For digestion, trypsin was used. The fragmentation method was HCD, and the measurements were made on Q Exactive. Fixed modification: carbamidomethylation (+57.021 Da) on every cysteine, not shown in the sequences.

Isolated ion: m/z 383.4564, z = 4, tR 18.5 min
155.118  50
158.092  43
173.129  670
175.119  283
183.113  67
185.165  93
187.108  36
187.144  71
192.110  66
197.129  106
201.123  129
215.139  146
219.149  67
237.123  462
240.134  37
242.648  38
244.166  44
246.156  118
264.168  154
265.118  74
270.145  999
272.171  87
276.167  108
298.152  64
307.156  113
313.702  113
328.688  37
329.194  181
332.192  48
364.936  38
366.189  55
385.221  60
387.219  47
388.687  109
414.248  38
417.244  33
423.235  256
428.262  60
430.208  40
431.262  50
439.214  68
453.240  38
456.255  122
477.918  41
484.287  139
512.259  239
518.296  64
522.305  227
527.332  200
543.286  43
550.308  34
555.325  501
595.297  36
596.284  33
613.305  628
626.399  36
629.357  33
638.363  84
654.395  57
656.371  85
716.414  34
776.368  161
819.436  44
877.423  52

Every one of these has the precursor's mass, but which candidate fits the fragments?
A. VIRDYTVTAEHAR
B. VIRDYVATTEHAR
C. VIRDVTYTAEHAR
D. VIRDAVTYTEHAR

Answer: D

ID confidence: 0.99
Interpreted peaks: {"y1": 175.119, "y2": 246.156, "y3^2": 192.110, "y4": 512.259, "y5": 613.305, "y5^2": 307.156, "y6": 776.368, "y6^2": 388.687, "y7": 877.423, "y7^2": 439.214, "y12^3": 477.918, "b4": 484.287, "b4^2": 242.648, "b5": 555.325, "b6": 654.395, "y1-NH3": 158.092, "y3-NH3": 366.189, "y5-H2O": 595.297, "y5-NH3": 596.284, "y5-H2O^2": 298.152, "y7-H2O^2": 430.208, "a2": 185.165, "a5": 527.332, "a6": 626.399, "int. IRD": 385.221, "int. IRDA": 456.255}